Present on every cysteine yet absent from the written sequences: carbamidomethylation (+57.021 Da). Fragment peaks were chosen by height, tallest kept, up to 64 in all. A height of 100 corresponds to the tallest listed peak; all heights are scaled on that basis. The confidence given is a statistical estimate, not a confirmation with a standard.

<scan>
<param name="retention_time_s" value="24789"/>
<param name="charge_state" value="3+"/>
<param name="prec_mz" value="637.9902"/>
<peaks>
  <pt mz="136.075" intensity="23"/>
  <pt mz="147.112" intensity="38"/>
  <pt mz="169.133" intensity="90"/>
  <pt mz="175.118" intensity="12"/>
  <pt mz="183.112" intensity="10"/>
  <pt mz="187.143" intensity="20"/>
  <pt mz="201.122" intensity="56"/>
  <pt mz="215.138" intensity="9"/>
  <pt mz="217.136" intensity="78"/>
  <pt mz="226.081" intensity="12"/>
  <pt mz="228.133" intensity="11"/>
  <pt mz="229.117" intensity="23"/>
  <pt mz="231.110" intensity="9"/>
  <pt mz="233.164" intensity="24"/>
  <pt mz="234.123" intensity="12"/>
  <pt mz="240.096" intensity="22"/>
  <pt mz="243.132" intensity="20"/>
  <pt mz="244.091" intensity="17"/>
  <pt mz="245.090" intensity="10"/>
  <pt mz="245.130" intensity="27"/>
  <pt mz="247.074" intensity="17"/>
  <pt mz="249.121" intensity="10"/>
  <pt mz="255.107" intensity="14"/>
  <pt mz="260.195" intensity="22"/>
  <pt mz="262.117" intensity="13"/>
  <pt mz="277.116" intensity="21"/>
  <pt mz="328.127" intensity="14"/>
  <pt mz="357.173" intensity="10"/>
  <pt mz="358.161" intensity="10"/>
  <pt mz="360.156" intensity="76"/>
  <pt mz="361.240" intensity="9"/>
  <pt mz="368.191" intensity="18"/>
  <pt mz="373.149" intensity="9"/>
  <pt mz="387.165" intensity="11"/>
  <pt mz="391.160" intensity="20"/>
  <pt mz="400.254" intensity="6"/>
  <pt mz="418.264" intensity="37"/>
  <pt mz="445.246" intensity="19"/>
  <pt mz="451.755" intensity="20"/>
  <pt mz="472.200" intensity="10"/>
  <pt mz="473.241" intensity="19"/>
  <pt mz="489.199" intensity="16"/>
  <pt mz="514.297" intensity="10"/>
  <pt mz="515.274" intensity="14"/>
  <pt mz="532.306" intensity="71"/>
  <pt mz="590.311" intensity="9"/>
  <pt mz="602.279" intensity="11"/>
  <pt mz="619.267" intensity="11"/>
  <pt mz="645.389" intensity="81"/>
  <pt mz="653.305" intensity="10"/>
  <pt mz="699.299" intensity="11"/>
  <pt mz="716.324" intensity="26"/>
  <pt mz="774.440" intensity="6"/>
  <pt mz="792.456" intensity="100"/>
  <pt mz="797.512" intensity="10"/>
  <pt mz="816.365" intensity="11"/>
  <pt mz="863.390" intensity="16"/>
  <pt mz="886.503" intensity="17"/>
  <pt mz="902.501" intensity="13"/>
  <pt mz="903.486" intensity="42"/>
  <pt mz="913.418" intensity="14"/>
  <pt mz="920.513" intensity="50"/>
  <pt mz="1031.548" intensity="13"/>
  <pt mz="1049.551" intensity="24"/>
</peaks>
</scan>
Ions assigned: 147.112 = y1 +K; 260.195 = y2 +I; 361.240 = y3 +T; 418.264 = y4 +G; 532.306 = y5 +N; 645.389 = y6 +L; 792.456 = y7 +F; 920.513 = y8 +Q; 1049.551 = y9 +E; 245.130 = b2 +IM; 360.156 = b3 +D; 473.241 = b4 +I; 602.279 = b5 +E; 716.324 = b6 +N; 863.390 = b7 +F; 400.254 = y4-18; 201.122 = y4-17^2; 514.297 = y5-18; 515.274 = y5-17; 774.440 = y7-18; 902.501 = y8-18; 903.486 = y8-17; 451.755 = y8-18^2; 1031.548 = y9-18; 699.299 = b6-17; 217.136 = a2; 445.246 = a4; 187.143 = int. TI-28; 215.138 = int. TI; 226.081 = int. EN-18; 228.133 = int. LN; 229.117 = int. DI; 234.123 = int. NF-28; 243.132 = int. IE; 244.091 = int. EN; 247.074 = int. MD; 249.121 = int. FE-28; 262.117 = int. NF; 277.116 = int. FE; 357.173 = int. IEN; 358.161 = int. DIE; 373.149 = int. ENF-18; 391.160 = int. ENF; 472.200 = int. DIEN; 489.199 = int. MDIE
Candidates: {"IMDIENFEQFLNGTIK": 0.99}
PTMs: none; Chemical formula: C86H134N20O27S; Matched intensity: 77%; Order taken from the database: I1-M2

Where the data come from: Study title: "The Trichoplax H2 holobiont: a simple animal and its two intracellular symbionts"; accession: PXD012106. The biological material was derived from Trichoplax sp. H2. Experimental condition: material: whole animals. The proteins were cleaved with trypsin. Spectra were recorded on Q Exactive using HCD fragmentation.